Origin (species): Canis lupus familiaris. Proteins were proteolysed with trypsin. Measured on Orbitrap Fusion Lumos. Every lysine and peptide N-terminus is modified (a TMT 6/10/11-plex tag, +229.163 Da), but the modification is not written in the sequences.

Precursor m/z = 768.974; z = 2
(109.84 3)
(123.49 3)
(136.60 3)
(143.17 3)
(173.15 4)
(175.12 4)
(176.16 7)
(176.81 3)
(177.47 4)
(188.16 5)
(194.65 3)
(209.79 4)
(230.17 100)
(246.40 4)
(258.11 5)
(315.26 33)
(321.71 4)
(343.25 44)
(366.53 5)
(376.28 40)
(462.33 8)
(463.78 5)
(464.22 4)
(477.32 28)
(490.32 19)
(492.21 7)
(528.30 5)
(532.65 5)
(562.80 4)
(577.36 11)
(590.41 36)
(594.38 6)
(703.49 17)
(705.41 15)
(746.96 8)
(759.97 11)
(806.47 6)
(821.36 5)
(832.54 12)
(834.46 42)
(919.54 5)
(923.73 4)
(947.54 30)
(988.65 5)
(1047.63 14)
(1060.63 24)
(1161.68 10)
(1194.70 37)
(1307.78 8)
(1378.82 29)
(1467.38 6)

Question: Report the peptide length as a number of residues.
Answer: 9 residues.

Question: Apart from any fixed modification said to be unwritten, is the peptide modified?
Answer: No.

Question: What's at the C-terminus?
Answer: K, that is, lysine.

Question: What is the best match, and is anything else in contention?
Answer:
  IFSQEILTK (high, 99%)

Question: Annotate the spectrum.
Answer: intact tag (230.17), int. QE (258.11), a1 (315.26), b1 (343.25), y1 (376.28), a2 (462.33), y2 (477.32), b2 (490.32), int. FSQE (492.21), b3 (577.36), y3 (590.41), y4 (703.49), b4 (705.41), parent-H2O 2+ (759.97), a5 (806.47), y5 (832.54), b5 (834.46), b6 (947.54), y7 (1047.63), b7 (1060.63), b8 (1161.68), y8 (1194.70)

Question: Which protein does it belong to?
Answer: Prenylcysteine oxidase 1 (PCYOX1, A0A8C0QQV5), residues 407 to 415.

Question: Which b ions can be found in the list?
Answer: b1, b2, b3, b4, b5, b6, b7 and b8.